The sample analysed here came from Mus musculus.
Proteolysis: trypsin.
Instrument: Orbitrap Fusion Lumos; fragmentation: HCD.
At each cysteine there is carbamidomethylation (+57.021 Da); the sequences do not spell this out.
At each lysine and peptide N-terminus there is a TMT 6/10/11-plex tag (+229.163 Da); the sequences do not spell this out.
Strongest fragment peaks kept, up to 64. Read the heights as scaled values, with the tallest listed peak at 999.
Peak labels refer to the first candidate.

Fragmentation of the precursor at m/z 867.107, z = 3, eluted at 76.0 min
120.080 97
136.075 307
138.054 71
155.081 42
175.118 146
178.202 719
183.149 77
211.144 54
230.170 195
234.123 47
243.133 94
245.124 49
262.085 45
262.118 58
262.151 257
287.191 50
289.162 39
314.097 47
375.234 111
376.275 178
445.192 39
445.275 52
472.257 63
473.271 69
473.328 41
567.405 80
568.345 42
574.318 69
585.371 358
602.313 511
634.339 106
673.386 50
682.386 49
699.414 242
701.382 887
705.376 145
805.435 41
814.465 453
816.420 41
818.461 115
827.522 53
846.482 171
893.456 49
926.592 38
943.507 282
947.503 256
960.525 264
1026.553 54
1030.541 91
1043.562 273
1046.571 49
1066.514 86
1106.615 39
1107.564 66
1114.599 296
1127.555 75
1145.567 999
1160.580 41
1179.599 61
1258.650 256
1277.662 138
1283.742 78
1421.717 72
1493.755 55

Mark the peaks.
- y1 +R, 175.118
- y2 +S, 262.151
- y3 +I, 375.234
- y5 +PI, 585.371
- y6 +N, 699.414
- y7 +F, 846.482
- y8 +N, 960.525
- y9 +M[+15.9949], 1107.564
- b1 +G, 287.191
- b2 +W, 473.271
- b3 +E, 602.313
- b4 +V, 701.382
- b5 +L, 814.465
- b6 +E, 943.507
- b7 +S, 1030.541
- b8 +D, 1145.567
- b9 +L, 1258.650
- b10 +Y, 1421.717
- y2-NH3, 245.124
- y5-NH3, 568.345
- y6-NH3, 682.386
- y8-NH3²⁺, 472.257
- y9-CH4SO, 1043.562
- y10-CH4SO, 1114.599
- y10-H2O, 1160.580
- y11-CH4SO, 1277.662
- b8-H2O, 1127.555
- a2, 445.275
- a3, 574.318
- a4, 673.386
- internal-PI-CO, 183.149
- internal-PI, 211.144
- internal-NF-CO, 234.123
- internal-LE, 243.133
- internal-M[+15.9949]N, 262.085
- internal-NF, 262.118
- internal-LESD, 445.192
- imm F, 120.080
- imm Y, 136.075
- tag ion, 230.170

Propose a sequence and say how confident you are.
* GWEVLESDLYAM[+15.9949]NFNPIISR (0.99)

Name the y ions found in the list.
y1, y2, y3, y5, y6, y7, y8 and y9.

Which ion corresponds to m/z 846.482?
At m/z 846.482: y7, corresponding to the last 7 residues (FNPIISR), charge 1+.

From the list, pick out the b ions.
b1, b2, b3, b4, b5, b6, b7, b8, b9 and b10.